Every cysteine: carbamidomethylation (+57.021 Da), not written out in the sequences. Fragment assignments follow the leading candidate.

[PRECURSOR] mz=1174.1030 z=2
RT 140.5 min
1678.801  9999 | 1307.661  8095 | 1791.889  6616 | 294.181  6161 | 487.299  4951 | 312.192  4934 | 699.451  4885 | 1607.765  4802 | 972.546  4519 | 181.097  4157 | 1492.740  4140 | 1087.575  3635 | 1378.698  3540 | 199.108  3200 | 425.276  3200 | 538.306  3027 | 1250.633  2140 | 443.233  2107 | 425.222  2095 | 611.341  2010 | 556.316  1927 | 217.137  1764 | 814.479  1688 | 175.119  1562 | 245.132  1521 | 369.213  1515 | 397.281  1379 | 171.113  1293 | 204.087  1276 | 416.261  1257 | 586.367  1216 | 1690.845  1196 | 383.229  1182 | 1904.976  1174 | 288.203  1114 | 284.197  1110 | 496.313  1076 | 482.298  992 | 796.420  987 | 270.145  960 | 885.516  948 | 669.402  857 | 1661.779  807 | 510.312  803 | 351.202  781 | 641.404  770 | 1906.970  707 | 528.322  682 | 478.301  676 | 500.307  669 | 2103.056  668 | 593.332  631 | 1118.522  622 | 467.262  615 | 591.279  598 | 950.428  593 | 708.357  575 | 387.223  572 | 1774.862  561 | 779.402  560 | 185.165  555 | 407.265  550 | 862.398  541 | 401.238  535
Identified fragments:
175.119: y1 +R
288.203: y2 +L
416.261: y3 +Q
487.299: y4 +A
586.367: y5 +V
699.451: y6 +L
814.479: y7 +D
885.516: y8 +A
972.546: y9 +S
1087.575: y10 +D
1250.633: y11 +Y
1307.661: y12 +G
1378.698: y13 +A
1492.740: y14 +N
1607.765: y15 +D
1678.801: y16 +A
1791.889: y17 +I
1904.976: y18 +I
2103.056: y20 +PT
245.132: b2 +ML
443.233: b4 +PT
556.316: b5 +I
669.402: b6 +I
1661.779: y16-NH3
1774.862: y17-NH3
425.222: b4-H2O
538.306: b5-H2O
217.137: a2
528.322: a5
641.404: a6
171.113: internal VA
181.097: internal PT-H2O
199.108: internal PT
284.197: internal LVA
294.181: internal LPT-H2O
312.192: internal LPT
425.276: internal LPTI
496.313: internal PTIIA
611.341: internal PTIIAD
ID: MLPTIIADNAGYDSADLVAQLR, confident, 99%
Modifications: none
Elemental formula: C102H167N27O34S
Calculated mass: 2346.1889 Da
Matched intensity: 85%
Bond coverage: 19 of 21
Protein: T-complex protein 1 subunit beta (CCT2, A0A671W8P1)
Location: 445-466
Protein's organism: Sparus aurata
Measured neutral mass: 2346.191 Da
Order not shown by the fragments: M1-L2, P3-T4

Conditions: The sample was obtained from Sparus aurata. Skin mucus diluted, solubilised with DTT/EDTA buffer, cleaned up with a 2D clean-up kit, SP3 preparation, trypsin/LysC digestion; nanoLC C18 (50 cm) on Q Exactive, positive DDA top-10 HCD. Recorded for this sample: material: skin mucus; treatment: hypoxia. The peptides result from digestion with trypsin. Note that the instrument was Q Exactive.